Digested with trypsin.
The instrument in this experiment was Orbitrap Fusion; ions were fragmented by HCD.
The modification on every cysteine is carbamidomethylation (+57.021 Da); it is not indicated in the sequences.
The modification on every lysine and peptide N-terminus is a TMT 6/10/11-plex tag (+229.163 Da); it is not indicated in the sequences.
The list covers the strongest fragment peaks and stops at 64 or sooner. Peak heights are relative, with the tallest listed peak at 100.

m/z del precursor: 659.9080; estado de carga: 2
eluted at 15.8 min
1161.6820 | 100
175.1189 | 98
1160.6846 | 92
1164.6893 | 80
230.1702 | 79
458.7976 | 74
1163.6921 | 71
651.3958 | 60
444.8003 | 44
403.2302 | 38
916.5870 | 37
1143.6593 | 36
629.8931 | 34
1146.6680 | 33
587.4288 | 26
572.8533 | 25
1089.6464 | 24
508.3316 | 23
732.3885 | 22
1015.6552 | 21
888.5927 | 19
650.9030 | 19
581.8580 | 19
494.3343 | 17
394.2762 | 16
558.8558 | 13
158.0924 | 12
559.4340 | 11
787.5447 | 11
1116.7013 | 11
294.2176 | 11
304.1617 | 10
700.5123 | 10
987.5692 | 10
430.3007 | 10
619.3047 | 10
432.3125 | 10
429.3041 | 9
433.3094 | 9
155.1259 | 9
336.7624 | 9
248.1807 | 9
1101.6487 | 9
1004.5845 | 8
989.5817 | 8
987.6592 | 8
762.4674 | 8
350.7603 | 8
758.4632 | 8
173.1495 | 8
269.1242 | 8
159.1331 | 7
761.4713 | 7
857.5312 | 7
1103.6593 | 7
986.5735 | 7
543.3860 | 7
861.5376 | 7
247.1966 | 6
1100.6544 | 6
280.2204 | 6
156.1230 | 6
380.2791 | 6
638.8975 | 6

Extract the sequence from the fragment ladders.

At charge 2+, a precursor m/z of 659.9080 gives a neutral mass of 1317.801 Da.

For the y series, read from the C-terminus and start from water plus a proton (19.018):
y1 175.1189: +156.1011 = R
y2 304.1617: +129.0428 = E
y3 403.2302: +99.0685 = V
y5 619.3047: +216.0745 = a gap, perhaps D + T, or E + S
y6 732.3885: +113.0838 = L/I
Beyond the last y ion, up to the whole peptide (MH+): 586.42 = K(+229.16) with the terminal +229.16

b series, reading in from the N-terminus, initial value a proton (1.007):
b1 587.4288: +586.4215 = K(+229.16) with the terminal +229.16
b2 700.5123: +113.0835 = L/I
b3 787.5447: +87.0324 = S
b4 916.5870: +129.0423 = E
b5 1015.6552: +99.0682 = V
Last b -> MH+ - H2O (whole peptide): 285.14 = a gap, perhaps E + R, or V + W

Peptide matched to the spectrum: KLSEVER, computed mass 1317.802 Da. The mass differences alone cannot distinguish L from I.

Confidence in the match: 98%
Ions assigned: 175.12: y1 | 304.16: y2 | 403.23: y3 | 619.30: y5 | 732.39: y6 | 587.43: b1 | 700.51: b2 | 787.54: b3 | 916.59: b4 | 458.80: b4²⁺ | 1015.66: b5 | 508.33: b5²⁺ | 572.85: b6²⁺ | 158.09: y1-NH3 | 559.43: a1 | 888.59: a4 | 987.66: a5 | 650.90: parent-H2O²⁺ | 651.40: parent-NH3²⁺ | 230.17: tag ion